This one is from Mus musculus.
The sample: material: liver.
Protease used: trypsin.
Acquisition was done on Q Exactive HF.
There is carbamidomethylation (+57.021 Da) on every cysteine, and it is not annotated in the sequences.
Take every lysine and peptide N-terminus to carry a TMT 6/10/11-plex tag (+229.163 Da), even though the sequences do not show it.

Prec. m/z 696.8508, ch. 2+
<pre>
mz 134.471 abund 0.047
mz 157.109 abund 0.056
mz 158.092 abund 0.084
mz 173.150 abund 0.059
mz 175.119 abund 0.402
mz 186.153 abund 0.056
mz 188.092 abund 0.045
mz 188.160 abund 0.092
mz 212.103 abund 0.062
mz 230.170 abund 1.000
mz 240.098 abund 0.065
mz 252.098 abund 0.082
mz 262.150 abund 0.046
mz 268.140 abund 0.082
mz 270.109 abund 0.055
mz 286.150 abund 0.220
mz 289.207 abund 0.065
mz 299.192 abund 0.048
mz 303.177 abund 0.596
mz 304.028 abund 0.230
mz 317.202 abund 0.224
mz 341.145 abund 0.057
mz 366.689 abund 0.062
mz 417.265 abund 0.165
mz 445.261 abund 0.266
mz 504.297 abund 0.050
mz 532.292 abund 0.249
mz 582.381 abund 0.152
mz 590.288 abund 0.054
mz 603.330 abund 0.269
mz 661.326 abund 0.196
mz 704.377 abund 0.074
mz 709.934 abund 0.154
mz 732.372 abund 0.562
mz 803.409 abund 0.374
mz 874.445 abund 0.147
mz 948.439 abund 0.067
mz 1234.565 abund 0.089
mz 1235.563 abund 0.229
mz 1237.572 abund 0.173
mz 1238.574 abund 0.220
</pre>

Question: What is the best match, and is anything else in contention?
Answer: SQSAEAASEQR (secure, 99%)

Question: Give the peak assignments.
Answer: y1-H2O 157.109, y1-NH3 158.092, y1 175.119, cleaved tag 230.170, y2-NH3 286.150, a1 289.207, y2 303.177, b1 317.202, a2 417.265, b2 445.261, a3 504.297, b3 532.292, y5 590.288, b4 603.330, y6 661.326, a5 704.377, b5 732.372, b6 803.409, b7 874.445, y9 948.439

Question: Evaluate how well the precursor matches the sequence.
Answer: The m/z should be 696.8495 in theory, so the error is +1.9 ppm.